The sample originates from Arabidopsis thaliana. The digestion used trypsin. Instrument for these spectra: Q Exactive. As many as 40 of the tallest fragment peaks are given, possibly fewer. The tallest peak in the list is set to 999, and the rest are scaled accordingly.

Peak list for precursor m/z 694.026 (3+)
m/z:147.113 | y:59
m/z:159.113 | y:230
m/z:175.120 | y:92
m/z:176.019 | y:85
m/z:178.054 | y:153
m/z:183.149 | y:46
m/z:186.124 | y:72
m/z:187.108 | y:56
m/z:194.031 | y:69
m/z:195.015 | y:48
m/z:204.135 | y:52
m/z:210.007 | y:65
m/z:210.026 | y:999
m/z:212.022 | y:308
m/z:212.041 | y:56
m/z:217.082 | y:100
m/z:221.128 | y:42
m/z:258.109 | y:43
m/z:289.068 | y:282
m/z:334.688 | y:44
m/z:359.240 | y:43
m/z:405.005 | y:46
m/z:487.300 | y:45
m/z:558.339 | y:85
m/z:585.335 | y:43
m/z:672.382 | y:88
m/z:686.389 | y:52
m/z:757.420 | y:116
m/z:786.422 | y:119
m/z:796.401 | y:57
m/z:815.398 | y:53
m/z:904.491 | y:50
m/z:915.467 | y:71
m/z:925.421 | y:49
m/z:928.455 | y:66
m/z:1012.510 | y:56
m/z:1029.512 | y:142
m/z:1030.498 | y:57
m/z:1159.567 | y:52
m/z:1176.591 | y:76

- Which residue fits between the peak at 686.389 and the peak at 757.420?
  Subtraction gives 71.031, which matches the residue mass of alanine (A) (71.037).

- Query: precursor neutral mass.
  Result 2079.056 Da; calc: (m/z − 1.00728) × 3.

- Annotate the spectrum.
  175.12	y1
359.24	y3
487.30	y4
558.34	y5
672.38	y6
786.42	y7
915.47	y8
1029.51	y9
1176.59	y10
585.34	b7
686.39	b8
757.42	b9
904.49	b10
1159.57	y10-NH3
334.69	b8-H2O++

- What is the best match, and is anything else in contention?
  AGKSGIATAFFNENNAQLAR
Estimated probability: 0.99
Could also be: none

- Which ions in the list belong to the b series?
  b7, b8, b9 and b10.

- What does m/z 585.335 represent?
  The signal at m/z 585.335 is annotated b7: the first 7 residues (AGKSGIA), charge 1+.

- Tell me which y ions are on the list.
  y1, y3, y4, y5, y6, y7, y8, y9 and y10.

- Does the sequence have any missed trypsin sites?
  1, located after K3.